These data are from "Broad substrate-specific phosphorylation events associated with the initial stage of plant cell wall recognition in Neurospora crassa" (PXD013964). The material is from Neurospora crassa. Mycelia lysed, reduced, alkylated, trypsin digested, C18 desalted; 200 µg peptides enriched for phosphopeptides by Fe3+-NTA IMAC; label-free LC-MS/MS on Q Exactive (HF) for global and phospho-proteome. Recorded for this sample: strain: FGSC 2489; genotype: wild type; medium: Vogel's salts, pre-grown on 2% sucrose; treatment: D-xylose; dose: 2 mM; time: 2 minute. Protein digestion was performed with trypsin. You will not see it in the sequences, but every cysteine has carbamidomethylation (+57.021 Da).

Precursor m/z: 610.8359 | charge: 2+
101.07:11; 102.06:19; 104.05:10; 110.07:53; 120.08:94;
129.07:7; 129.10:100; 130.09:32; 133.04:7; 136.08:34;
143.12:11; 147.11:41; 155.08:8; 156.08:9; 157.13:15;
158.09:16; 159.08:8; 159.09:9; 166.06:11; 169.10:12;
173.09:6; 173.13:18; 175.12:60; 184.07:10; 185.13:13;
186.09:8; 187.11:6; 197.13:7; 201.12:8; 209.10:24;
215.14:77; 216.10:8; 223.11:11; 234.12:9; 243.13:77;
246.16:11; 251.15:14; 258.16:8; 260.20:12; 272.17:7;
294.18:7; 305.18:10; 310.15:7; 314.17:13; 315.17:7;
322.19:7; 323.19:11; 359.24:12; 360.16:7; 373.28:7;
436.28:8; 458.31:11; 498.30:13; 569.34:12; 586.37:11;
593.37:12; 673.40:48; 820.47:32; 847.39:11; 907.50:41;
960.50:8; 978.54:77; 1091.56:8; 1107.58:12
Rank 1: LEASFSQVLAR, secure
Modifications: none
Calculated monoisotopic mass: 1219.6561 Da
Matched intensity: 53%
Bonds covered: 10 of 10
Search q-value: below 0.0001
Taxon: Neurospora crassa
Observed mass: 1219.657 Da
Order not shown by the fragments: none
Peaks accounted for:
* 175.12 = y(1)
* 246.16 = y(2)
* 359.24 = y(3)
* 458.31 = y(4)
* 586.37 = y(5)
* 673.40 = y(6)
* 820.47 = y(7)
* 907.50 = y(8)
* 978.54 = y(9)
* 1107.58 = y(10)
* 243.13 = b(2)
* 314.17 = b(3)
* 158.09 = y(1)-NH3
* 569.34 = y(5)-NH3
* 215.14 = a(2)
* 157.13 = int(LA-CO)
* 159.08 = int(AS)
* 185.13 = int(LA)
* 216.10 = int(SQ)
* 315.17 = int(SQV)
* 101.07 = imm. Q
* 102.06 = imm. E
* 120.08 = imm. F